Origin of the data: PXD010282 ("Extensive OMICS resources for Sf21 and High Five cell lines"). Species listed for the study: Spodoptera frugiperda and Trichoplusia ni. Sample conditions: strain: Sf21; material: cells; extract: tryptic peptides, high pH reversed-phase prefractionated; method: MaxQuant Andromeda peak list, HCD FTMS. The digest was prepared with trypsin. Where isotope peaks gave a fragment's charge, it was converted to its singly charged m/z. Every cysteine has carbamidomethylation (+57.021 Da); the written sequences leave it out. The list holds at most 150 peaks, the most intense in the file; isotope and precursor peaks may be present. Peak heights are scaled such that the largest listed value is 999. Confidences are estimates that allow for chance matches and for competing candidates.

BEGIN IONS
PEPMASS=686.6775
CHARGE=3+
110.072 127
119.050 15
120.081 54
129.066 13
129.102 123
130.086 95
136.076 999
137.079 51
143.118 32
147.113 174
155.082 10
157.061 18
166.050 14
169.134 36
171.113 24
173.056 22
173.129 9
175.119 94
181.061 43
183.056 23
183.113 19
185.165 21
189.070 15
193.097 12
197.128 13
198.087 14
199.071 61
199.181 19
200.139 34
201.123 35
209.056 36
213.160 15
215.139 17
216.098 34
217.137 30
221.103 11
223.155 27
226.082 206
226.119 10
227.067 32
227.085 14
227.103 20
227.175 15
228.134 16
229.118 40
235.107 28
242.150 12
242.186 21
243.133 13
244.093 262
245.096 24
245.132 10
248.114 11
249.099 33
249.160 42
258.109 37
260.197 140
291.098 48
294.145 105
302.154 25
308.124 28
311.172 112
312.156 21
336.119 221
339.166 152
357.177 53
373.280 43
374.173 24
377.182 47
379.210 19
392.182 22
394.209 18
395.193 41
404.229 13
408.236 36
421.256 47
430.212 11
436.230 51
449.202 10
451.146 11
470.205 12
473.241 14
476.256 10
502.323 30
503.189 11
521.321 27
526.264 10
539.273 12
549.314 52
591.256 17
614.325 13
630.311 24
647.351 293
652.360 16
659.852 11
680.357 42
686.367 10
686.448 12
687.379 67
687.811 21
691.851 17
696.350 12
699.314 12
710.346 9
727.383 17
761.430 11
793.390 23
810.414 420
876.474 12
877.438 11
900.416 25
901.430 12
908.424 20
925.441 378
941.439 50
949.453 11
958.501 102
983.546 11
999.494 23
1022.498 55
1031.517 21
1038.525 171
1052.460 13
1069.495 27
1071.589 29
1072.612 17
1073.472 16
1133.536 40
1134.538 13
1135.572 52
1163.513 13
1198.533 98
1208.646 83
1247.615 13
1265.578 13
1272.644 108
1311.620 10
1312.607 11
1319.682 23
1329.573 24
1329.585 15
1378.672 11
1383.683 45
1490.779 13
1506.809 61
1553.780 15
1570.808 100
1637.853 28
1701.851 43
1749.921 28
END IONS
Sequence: ENLMGLQHIMNM(ox)QEILK
Certainty: likely
Not ruled out: ENLMGLQHIM(ox)NMQEILK (long shot)
Observed mass: 2057.011 Da
Peak annotations (top candidate):
- b2, 244.093
- b2-H2O, 226.082
- y1, 147.113
- b3-H2O, 339.166
- y2, 260.197
- imm(H), 110.072
- y1-H2O, 129.102
- y10, 1272.644
- y8-CH4SO, 958.501
- y13, 1570.808
- y1-NH3, 130.086
- y10-CH4SO, 1208.646
- y13-CH4SO, 1506.809
- y8, 1022.498
- b3, 357.177
- internal GLQH, 436.230
- y11-NH3, 1383.683
- y14, 1701.851
- y3, 373.280
- a2, 216.098
- b2-NH3, 227.067
- y4, 502.323
- y9-CH4SO, 1071.589
- y14-CH4SO, 1637.853
- internal LMG, 302.154
- b2 13C, 245.096
- y2-H2O, 242.186
- internal LQH, 379.210
- y11-H2O^2, 691.851
- y13-NH3, 1553.780
- b2-H2O 13C, 227.085
- b4-H2O, 470.205
- internal MGLQ, 430.212